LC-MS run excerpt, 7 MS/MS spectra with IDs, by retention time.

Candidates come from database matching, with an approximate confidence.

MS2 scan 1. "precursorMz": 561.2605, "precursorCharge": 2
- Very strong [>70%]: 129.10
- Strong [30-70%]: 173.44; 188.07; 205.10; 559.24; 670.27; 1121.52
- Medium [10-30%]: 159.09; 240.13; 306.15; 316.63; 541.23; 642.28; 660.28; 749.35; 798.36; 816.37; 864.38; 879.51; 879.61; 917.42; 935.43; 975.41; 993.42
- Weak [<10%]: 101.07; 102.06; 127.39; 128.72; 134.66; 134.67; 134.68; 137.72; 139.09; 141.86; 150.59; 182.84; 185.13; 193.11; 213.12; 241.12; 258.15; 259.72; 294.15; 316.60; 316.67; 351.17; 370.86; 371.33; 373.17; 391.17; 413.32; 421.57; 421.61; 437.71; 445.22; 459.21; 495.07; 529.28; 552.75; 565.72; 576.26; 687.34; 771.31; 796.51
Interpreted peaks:
y1: 205.10
y2: 306.15
y6: 749.35
y7: 864.38
y8: 993.42
b2: 258.15
b3: 373.17
b5: 559.24
b6: 687.34
b7: 816.37
b8: 917.42
b8++: 459.21
y8-H2O: 975.41
b2-H2O: 240.13
b2-NH3: 241.12
b5-H2O: 541.23
b7-H2O: 798.36
precursor-NH3++: 552.75
precursor: 1121.52
E immonium: 102.06
W immonium: 159.09
Peptide: KEDGEKETW
Match probability: 99%
Chemical formula: C48H72N12O19; Theoretical neutral mass: 1120.5037 Da; Source protein: Zinc finger and BTB domain-containing protein 40 (ZBTB40, Q9NUA8); Residues: 672-680; Stretches of unproven order: G4-E5

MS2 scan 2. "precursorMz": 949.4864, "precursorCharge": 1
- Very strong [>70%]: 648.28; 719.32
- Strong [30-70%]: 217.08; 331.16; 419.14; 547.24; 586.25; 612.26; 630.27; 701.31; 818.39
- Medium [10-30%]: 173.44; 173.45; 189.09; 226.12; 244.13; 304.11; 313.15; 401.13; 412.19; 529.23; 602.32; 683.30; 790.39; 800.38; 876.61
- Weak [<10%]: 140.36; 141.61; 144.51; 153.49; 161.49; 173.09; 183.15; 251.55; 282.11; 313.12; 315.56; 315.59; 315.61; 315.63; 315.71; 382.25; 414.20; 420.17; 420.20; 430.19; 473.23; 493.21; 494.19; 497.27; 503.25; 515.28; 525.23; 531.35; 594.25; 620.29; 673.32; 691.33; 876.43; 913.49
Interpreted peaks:
y5: 531.35
b2: 217.08
b3: 304.11
b4: 419.14
b5: 547.24
b6: 648.28
b7: 719.32
b8: 818.39
b4-H2O: 401.13
b5-H2O: 529.23
b6-H2O: 630.27
b7-H2O: 701.31
b8-H2O: 800.38
a2: 189.09
a6: 620.29
a7: 691.33
a8: 790.39
internal-TA: 173.09
internal-DK: 244.13
internal-SDK-H2O: 313.15
internal-SDK: 331.16
Peptide: SESDKTAVL
Match probability: 99%
Chemical formula: C39H68N10O17; Theoretical neutral mass: 948.4764 Da; Source protein: Transforming acidic coiled-coil-containing protein 1 (TACC1, O75410); Residues: 599-607; Stretches of unproven order: S1-E2

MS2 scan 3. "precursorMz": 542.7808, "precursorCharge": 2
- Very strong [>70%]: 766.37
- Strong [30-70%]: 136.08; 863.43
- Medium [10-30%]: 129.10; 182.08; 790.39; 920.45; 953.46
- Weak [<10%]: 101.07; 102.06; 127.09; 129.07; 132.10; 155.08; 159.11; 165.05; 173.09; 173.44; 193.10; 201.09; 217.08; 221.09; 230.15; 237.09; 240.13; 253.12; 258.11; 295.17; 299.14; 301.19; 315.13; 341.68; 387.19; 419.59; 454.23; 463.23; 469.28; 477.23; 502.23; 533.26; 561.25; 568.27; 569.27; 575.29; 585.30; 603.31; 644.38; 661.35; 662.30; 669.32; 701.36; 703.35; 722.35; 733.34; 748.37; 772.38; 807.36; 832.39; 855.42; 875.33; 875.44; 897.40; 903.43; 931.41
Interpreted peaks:
y1: 132.10
y2: 295.17
b2: 230.15
b6: 661.35
b7: 790.39
b8: 953.46
b8++: 477.23
b4-H2O: 469.28
b7-H2O: 772.38
b7-NH3++: 387.19
E immonium: 102.06
Y immonium: 136.08
Peptide: KTKESSEYL
Match probability: 99%
Chemical formula: C47H77N11O18; Theoretical neutral mass: 1083.5448 Da; Source protein: Clustered mitochondria protein homolog (CLUH, O75153); Residues: 1186-1194; Stretches of unproven order: K1-T2, K3-S6
Probable second peptide in the scan: YGPPTRTEY, 2+, precursor 542.26. Ions: y1 182.08, b2 221.09, y4 568.27, y5 669.32, y6 766.37, y7 863.43, y8 920.45

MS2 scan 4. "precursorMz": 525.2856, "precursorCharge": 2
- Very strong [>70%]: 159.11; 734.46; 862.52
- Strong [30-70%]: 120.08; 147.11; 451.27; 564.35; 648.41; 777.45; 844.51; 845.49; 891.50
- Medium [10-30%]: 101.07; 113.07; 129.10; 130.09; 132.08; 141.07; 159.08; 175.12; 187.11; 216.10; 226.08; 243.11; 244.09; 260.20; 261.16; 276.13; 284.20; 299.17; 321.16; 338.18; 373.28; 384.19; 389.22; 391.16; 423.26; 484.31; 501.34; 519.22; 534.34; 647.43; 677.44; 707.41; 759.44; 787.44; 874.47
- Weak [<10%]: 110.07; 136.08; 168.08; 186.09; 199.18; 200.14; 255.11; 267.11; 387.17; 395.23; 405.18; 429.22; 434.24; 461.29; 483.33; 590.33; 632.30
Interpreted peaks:
y1: 147.11
y2: 260.20
y3: 373.28
y4: 501.34
y5: 648.41
y6: 777.45
y7: 891.50
b2: 159.08
y1-H2O: 129.10
y1-NH3: 130.09
y4-H2O: 483.33
y4-NH3: 484.31
y6-H2O: 759.44
y7-NH3: 874.47
b2-H2O: 141.07
b3-H2O: 255.11
internal-EFQ-H2O: 387.17
internal-FQL: 389.22
internal-NEF: 391.16
internal-EFQ: 405.18
internal-NEFQ: 519.22
F immonium: 120.08
Peptide: GTNEFQLLK
Match probability: 99%
Chemical formula: C47H76N12O15; Theoretical neutral mass: 1048.5553 Da; Source protein: Protocadherin beta-8 (PCDHB8, Q9UN66); Residues: 761-769; Stretches of unproven order: G1-T2
Probable second peptide in the scan: SVQGIIIYR, 2+, precursor 524.81. Ions: y1 175.12, b2 187.11, y2 338.18, y3 451.27, y4 564.35, y5 677.44, y6 734.46, y7 862.52

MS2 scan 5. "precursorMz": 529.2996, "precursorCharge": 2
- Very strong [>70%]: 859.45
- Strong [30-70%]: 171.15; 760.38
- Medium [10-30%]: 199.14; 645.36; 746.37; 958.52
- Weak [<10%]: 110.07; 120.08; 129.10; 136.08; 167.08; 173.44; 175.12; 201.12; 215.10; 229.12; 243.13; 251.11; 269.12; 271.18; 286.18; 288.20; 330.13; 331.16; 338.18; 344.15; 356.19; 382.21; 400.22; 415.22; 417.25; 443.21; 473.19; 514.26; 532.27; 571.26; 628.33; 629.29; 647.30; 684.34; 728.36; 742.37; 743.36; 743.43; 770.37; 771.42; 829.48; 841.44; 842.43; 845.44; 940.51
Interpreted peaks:
y2: 288.20
y3: 417.25
y5: 645.36
y6: 760.38
y7: 859.45
y8: 958.52
b2: 199.14
y2-NH3: 271.18
y3-NH3: 400.22
y5-NH3: 628.33
y6-H2O: 742.37
y6-NH3: 743.36
y7-H2O: 841.44
y7-NH3: 842.43
y8-H2O: 940.51
a2: 171.15
internal-DI-CO: 201.12
internal-VD: 215.10
internal-DI: 229.12
internal-IE: 243.13
internal-VDD: 330.13
internal-DDI: 344.15
internal-VDDI: 443.21
internal-DDIE: 473.19
internal-DIER: 514.26
Peptide: VVVDDIERL
Match probability: 90%
Other contenders: VVVDIDERL (prob. 5%)
The order of two neighbouring residues is in doubt.
Chemical formula: C46H80N12O16; Theoretical neutral mass: 1056.5815 Da; Source protein: Vesicle-fusing ATPase (NSF, P46459); Residues: 600-608; Stretches of unproven order: D5-I6, R8-L9

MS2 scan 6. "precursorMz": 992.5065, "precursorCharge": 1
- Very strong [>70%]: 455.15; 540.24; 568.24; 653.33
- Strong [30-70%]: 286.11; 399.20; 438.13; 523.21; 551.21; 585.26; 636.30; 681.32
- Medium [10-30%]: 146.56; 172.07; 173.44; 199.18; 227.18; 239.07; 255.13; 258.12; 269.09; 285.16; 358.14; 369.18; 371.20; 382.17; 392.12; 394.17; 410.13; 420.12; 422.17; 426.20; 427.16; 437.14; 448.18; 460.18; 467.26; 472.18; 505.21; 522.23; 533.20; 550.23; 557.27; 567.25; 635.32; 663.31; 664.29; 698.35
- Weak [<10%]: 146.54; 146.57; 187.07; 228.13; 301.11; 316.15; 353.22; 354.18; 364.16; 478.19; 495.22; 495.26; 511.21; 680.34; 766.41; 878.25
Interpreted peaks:
b2: 187.07
b3: 301.11
b4: 358.14
b5: 472.18
b6: 585.26
b7: 698.35
b5-NH3: 455.15
b6-H2O: 567.25
b6-NH3: 568.24
b7-H2O: 680.34
b7-NH3: 681.32
a6: 557.27
internal-GNI: 285.16
internal-NGN: 286.11
internal-NGNI: 399.20
Peptide: GENGNIILY
Match probability: 99%
Chemical formula: C44H69N11O15; Theoretical neutral mass: 991.4975 Da; Source protein: Protein transport protein Sec31A (SEC31A, O94979); Residues: 93-101; Stretches of unproven order: G1-E2, L8-Y9

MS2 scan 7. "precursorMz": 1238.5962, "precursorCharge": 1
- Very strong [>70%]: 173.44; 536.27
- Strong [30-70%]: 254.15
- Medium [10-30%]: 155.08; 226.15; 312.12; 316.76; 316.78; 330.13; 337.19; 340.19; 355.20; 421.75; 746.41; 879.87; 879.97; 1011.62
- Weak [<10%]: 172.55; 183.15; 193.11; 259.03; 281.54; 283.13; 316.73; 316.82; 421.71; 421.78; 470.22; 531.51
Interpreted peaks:
y2: 283.13
y5: 536.27
y7: 746.41
b3: 330.13
internal-PGV: 254.15
internal-PGVT: 355.20
Peptide: EEAYPLPGVTY
Match probability: 90%
Chemical formula: C58H83N11O19; Theoretical neutral mass: 1237.5867 Da; Source protein: Zinc finger SWIM domain-containing protein 8 (ZSWIM8, A7E2V4); Residues: 487-497; Stretches of unproven order: E1-A3, P5-L6, P7-V9, T10-Y11

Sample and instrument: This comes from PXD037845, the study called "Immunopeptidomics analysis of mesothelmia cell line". This sample is of Homo sapiens origin. These peptides were analyzed without prior protease digestion. Instrument = Orbitrap Fusion.